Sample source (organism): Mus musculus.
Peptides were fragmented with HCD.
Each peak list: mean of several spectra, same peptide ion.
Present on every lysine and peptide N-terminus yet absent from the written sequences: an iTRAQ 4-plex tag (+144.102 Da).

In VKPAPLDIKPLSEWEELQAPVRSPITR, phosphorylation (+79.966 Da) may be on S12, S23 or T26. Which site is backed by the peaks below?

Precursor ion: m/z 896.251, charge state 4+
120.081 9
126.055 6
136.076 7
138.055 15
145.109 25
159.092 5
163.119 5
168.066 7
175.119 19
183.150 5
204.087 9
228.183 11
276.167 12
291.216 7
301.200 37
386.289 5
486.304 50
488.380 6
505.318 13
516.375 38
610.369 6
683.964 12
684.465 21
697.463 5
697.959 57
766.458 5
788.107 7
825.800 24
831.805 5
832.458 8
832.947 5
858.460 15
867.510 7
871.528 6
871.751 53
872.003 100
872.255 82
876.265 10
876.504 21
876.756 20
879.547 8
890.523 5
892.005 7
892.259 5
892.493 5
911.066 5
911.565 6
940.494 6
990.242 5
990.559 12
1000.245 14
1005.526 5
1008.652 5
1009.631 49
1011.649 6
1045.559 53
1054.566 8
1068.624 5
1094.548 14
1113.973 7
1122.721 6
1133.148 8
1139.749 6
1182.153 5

It is S23, and not T26, that fits y2 at 276.167 and y4 at 486.304. Localization to S23 is in line with b13++ at 911.066, y8 at 1005.526 and b16++ at 1133.148; localization to S12 is not. Answer: S23 (VKPAPLDIKPLSEWEELQAPVRS[+79.9663]PITR).

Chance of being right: 99%
Peak labels:
tag ion: 145.109
immonium W: 159.092
y1: 175.119
y2: 276.167
int(IK): 386.289
y4: 486.304
a2: 488.380
b7++: 505.318
b2: 516.375
y11-H3PO4++: 610.369
b4: 684.465
b9++: 697.959
y14-H3PO4++: 832.458
y14-H3PO4++ iso1: 832.947
y20+++: 858.460
parent-H3PO4++++: 871.751
parent-H3PO4++++ iso1: 872.003
parent-H3PO4++++ iso2: 872.255
b13++: 911.066
b13++ iso1: 911.565
y16-H3PO4++: 940.494
y8: 1005.526
b7: 1009.631
y18-H3PO4++: 1045.559
b15++: 1068.624
y18++: 1094.548
b8: 1122.721
b16++: 1133.148